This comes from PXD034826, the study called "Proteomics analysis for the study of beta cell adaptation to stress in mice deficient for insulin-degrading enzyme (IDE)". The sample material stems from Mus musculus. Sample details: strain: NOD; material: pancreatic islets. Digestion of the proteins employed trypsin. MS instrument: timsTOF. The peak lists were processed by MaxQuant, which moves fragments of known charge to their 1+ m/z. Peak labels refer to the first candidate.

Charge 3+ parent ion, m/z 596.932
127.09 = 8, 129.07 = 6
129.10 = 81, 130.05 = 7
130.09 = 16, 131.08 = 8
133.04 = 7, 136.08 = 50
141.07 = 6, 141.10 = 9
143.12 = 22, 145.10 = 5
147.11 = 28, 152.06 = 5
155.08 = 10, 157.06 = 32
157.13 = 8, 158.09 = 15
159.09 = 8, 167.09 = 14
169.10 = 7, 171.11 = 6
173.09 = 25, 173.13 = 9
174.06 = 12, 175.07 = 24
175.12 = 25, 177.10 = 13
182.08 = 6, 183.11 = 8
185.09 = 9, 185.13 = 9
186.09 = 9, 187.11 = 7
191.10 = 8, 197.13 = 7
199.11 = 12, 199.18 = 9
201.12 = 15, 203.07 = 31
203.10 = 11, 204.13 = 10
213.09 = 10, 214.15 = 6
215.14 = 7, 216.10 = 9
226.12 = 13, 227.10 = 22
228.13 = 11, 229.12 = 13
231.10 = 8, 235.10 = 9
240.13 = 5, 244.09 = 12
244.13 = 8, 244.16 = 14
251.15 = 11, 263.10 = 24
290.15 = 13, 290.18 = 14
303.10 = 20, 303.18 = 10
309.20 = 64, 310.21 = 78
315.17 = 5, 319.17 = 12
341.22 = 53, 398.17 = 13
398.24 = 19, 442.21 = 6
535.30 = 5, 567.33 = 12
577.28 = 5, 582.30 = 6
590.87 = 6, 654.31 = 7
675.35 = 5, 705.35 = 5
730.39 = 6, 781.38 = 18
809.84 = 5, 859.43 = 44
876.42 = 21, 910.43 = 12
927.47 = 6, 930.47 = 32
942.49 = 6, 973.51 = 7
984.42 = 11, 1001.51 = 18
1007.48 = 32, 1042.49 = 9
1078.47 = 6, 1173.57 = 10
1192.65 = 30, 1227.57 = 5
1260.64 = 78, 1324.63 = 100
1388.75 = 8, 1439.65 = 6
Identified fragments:
- y11, 1324.63
- y1-H2O, 129.10
- y3, 341.22
- Y immonium, 136.08
- b2, 203.07
- y1, 147.11
- a2, 175.07
- y1-NH3, 130.09
- y2, 244.16
- internal DPGQ, 398.17
- y8, 1042.49
- y11-NH3(2+), 654.31
- y3(2+), 171.11
- y12, 1439.65
- y7, 927.47
- y4, 535.30
- y10, 1227.57
Candidate: SDFDPGQDTYQH(cam)PPK
ID confidence: strong, 90%
Could also be: none in contention
Matched intensity: 28%
Protein's organism: Mus musculus
Order not fixed by the main ion series: S1-D2, G6-Q7, T9-Q11